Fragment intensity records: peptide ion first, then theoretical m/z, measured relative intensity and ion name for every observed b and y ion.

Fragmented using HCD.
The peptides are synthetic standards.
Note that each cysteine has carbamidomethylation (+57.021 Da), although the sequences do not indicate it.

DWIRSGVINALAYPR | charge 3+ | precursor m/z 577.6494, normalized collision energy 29
175.119	4	y1
218.121	1	y3^2+
253.640	1	y4^2+
272.172	10	y2
302.114	11	b2
310.182	5	y5^2+
345.700	1	y6^2+
358.180	2	b6^2+
402.722	1	y7^2+
407.714	4	b7^2+
415.198	2	b3
435.235	33	y3
459.264	1	y8^2+
464.256	5	b8^2+
506.272	100	y4
521.277	18	b9^2+
556.796	30	b10^2+
571.299	3	b4
613.338	1	b11^2+
619.356	46	y5
648.857	1	b12^2+
658.331	1	b5
658.875	3	y12^2+
690.393	20	y6
715.417	9	y13^2+
804.436	23	y7
814.421	40	b7
917.520	2	y8
927.505	19	b8
1041.548	8	b9
1112.585	14	b10
1296.706	1	b12

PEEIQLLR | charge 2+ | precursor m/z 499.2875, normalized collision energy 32
175.119	32	y1
227.103	58	b2
288.203	12	y2
356.145	32	b3
401.287	17	y3
529.346	31	y4
642.430	35	y5
771.472	100	y6
900.515	97	y7

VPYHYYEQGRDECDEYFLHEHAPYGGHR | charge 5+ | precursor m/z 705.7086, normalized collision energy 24
175.119	7	y1
197.128	6	b2
213.614	1	y4^2+
295.146	1	y5^2+
343.672	100	y6^2+
360.192	2	b3
369.199	3	y3
379.191	14	y7^2+
387.516	4	y10^3+
412.192	1	b6^2+
425.211	3	y11^3+
426.221	27	y4
447.720	3	y8^2+
474.234	6	y12^3+
497.251	4	b4
512.241	4	y9^2+
528.588	10	y13^3+
540.743	1	b8^2+
571.602	5	y14^3+
580.771	22	y10^2+
589.284	16	y5
604.914	4	b14^3+
637.313	21	y11^2+
647.304	2	b10^2+
647.928	5	b15^3+
660.314	3	b5
663.288	1	y16^3+
710.847	36	y12^2+
751.306	2	b17^3+
757.374	4	y7
769.339	6	b12^2+
815.686	2	y20^3+
856.900	4	y14^2+
877.701	5	b20^3+
894.433	4	y8
901.386	3	y22^3+
906.868	12	b14^2+
923.387	20	b21^3+
947.066	27	b22^3+
971.389	19	b15^2+
1052.921	8	b16^2+
1126.455	4	b17^2+

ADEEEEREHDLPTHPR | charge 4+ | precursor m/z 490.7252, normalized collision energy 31
175.119	30	y1
187.071	45	b2
205.119	9	y3^2+
272.172	35	y2
304.169	60	y5^2+
360.711	13	y6^2+
409.231	15	y3
462.901	21	y11^3+
510.278	20	y4
548.929	29	y13^3+
591.943	58	y14^3+
607.331	100	y5
620.739	14	b10^2+
629.326	12	y10^2+
630.286	64	y15^3+
822.890	13	y13^2+